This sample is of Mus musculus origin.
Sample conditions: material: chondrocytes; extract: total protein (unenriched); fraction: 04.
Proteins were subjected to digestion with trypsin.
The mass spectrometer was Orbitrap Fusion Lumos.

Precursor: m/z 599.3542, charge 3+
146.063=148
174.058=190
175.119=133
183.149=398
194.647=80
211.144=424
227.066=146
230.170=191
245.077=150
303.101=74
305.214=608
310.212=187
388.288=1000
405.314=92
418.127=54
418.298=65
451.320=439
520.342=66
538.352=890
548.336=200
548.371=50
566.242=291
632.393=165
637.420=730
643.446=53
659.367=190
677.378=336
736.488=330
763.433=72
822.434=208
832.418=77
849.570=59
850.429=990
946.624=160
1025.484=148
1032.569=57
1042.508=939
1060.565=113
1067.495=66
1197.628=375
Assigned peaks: b4 850.43; y2 538.35; y3 637.42; tag ion 305.21; y1 451.32; int. PL 211.14; int. PL-28 183.15; int. EDK[TMTpro] 677.38; y4 736.49; a4 822.43; int. DK[TMTpro] 548.34; int. EDK[TMTpro]-18 659.37; b1 174.06; int. PLV 310.21; y6 946.62; int. ED 245.08; a1 146.06; int. ED-18 227.07; b6 1060.57; b4-18 832.42; b2 303.10; y2-18 520.34; y5 849.57; a6 1032.57; b3 418.13; int. K[TMTpro]PL 643.45
Rank 1: [Acetyl]-MEDK[TMTpro]PLVVSK[TMTpro]
Certainty: 99%
Runners-up: nothing close
Mods: acetylation on the N-terminus, a TMTpro tag on K4 and a TMTpro tag on K10
Elemental formula: C68[13C]14H140N14[15N]4O23S
Theoretical neutral mass: 1795.0411 Da
Explained intensity: 66%
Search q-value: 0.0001